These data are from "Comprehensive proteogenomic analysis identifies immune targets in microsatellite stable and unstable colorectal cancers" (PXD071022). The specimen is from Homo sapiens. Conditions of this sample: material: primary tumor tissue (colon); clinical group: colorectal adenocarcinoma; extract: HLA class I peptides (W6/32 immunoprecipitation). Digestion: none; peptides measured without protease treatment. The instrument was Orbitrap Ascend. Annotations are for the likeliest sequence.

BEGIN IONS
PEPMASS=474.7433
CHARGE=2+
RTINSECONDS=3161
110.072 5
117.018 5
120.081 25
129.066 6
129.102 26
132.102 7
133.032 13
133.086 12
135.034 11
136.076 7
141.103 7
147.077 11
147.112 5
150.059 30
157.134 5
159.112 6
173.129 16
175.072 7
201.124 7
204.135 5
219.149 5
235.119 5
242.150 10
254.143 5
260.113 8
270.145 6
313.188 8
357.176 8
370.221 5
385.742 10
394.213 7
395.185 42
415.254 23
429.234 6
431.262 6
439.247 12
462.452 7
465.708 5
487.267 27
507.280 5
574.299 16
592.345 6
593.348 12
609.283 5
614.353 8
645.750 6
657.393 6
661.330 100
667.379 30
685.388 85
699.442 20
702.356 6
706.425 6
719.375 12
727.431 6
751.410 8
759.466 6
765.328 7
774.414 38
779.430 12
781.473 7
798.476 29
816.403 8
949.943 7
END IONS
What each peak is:
y1 +K: 147.112
y2 +G: 204.135
y4 +PW: 487.267
y5 +S: 574.299
y6 +S: 661.330
y7 +I: 774.414
b2 +SS: 175.072
y1-H2O: 129.102
b3-H2O: 270.145
b4-H2O: 357.176
a2: 147.077
First choice: SSISSPWGK, almost certain
Modifications: none
Theoretical neutral mass: 947.4712 Da
Mass error: +0.8 ppm
Explained intensity: 29%
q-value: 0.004
Measured neutral mass: 947.472 Da